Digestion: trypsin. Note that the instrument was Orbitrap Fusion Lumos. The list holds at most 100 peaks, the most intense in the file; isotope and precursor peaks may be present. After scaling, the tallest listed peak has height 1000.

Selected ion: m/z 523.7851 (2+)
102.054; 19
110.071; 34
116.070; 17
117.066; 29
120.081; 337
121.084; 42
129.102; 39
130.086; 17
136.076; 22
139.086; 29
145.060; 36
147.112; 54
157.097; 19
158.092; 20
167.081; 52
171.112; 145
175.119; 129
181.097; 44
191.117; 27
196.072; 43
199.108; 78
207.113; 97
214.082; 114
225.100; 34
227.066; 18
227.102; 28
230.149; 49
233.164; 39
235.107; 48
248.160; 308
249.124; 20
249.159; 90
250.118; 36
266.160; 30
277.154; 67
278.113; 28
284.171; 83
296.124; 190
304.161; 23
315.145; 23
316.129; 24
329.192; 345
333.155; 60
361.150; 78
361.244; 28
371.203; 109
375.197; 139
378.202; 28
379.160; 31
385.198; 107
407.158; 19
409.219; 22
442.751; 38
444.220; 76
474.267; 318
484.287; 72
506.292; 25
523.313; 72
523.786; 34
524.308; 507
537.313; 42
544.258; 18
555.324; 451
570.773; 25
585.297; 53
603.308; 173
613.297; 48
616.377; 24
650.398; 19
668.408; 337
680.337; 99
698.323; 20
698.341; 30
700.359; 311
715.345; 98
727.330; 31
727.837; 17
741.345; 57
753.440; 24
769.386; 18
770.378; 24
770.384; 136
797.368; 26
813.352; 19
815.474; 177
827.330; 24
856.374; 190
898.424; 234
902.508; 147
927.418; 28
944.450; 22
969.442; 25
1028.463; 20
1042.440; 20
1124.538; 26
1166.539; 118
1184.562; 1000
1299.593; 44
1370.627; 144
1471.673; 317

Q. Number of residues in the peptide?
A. Its length is 10 residues.

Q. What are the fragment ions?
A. 147.112 (y1 +K), 284.171 (y2 +H), 371.203 (y3 +S), 484.287 (y4 +L), 555.324 (y5 +A), 668.408 (y6 +I), 815.474 (y7 +F), 902.508 (y8 +S), 145.060 (b2 +GS), 379.160 (b4 +SF), 129.102 (y1-H2O), 130.086 (y1-NH3), 266.160 (y2-H2O), 537.313 (y5-H2O), 650.398 (y6-H2O), 442.751 (y8-H2O 2+), 214.082 (b3-H2O), 361.150 (b4-H2O), 117.066 (a2), 523.786 (prec 2+), 409.219 (int ALSH), 110.071 (Imm-H), 120.081 (Imm-F), 121.084 (Imm-F isotope)

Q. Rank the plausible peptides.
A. GSSFIALSHK
Estimated confidence: near certain, 99%
Could also be: nothing close

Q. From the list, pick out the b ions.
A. b2 and b4.

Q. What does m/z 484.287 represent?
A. The ion observed at m/z 484.287 is y4. It represents the last 4 residues (LSHK), charge 1+.

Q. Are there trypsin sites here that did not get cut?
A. None present.

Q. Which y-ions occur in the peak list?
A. y1, y2, y3, y4, y5, y6, y7 and y8.